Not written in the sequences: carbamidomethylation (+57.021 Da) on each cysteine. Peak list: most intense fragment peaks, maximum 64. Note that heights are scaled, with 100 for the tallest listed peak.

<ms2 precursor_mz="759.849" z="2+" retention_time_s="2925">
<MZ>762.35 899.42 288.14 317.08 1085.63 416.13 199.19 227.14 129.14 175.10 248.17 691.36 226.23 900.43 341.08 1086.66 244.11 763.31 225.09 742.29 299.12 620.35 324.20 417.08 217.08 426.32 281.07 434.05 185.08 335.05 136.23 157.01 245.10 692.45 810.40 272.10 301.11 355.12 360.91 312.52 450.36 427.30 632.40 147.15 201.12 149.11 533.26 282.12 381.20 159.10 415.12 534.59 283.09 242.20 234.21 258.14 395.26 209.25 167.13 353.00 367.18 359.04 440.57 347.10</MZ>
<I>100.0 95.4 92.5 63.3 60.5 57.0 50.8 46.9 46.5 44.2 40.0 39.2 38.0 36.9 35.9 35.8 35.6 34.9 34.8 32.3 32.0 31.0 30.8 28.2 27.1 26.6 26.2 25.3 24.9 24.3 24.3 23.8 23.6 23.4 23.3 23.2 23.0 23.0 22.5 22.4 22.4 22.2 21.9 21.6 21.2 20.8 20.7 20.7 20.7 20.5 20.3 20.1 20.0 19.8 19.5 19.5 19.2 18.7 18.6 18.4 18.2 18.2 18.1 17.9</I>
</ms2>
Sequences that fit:
1. SCSVWHAASGLMGR (very high)
Explained intensity: 37%; Bond coverage: 7 of 13; Neutral mass: 1517.683 Da
Assigned peaks:
| m/z | ion |
|---|---|
| 762.35 | y8 |
| 899.42 | y9 or b8 |
| 317.08 | b3-H2O |
| 1085.63 | y10 |
| 416.13 | b4-H2O |
| 175.10 | y1 |
| 248.17 | b2 |
| 691.36 | y7 |
| 1086.66 | y10+i |
| 763.31 | y8+i |
| 620.35 | y6 or b5 |
| 434.05 | b4 |
| 335.05 | b3 |
| 810.40 | b7-H2O |
| 450.36 | y9²⁺ or b8²⁺ |
| 533.26 | y5 |
| 159.10 | Imm-W |

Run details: Sampled organism(s): Homo sapiens. Sample conditions: run type: fraction series; strain: HCCLM3; material: cultured cells; health: hepatocellular carcinoma; medium: DMEM with 10% fetal bovine serum; extract: whole-cell lysate tryptic peptides, high-pH reversed-phase fractionated; fraction: 1. The digesting enzyme was trypsin. Acquired on Q Exactive HF with HCD. Low-resolution MS/MS; allow 0.5 m/z on fragment masses.